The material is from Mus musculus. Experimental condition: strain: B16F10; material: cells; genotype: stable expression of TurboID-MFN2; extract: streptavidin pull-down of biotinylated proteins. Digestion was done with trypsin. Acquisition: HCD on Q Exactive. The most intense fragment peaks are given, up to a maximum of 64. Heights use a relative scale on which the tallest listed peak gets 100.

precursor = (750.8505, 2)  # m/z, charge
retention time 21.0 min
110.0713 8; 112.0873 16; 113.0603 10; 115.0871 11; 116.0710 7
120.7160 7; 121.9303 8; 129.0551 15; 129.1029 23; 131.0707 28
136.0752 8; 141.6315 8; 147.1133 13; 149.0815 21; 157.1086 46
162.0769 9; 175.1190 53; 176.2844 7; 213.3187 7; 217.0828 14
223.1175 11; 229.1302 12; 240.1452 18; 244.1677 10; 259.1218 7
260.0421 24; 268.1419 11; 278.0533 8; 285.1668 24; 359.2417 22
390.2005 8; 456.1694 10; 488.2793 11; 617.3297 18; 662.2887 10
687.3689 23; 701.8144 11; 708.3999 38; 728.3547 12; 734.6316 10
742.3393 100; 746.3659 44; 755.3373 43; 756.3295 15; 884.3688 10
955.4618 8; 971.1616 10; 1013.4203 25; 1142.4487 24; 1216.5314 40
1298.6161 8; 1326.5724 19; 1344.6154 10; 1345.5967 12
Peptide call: RQPEEDEEELAR
Confidence: confident, 99%
PTMs: none; Formula: C60H97N19O26; Error: +0.8 ppm; Intensity explained: 55%; Bond coverage: 7 of 11; Neutral mass: 1499.686 Da
Fragment assignments:
ion	m/z
y1	175.1190
y3	359.2417
y4	488.2793
y5	617.3297
y6	746.3659
y10	1216.5314
y11	1344.6154
b2	285.1668
b6	755.3373
b7	884.3688
b8	1013.4203
b9	1142.4487
b11	1326.5724
y1-18	157.1086
y2-17	229.1302
y6-18	728.3547
b2-17	268.1419
prec-17^2	742.3393
immonium R-17	112.0873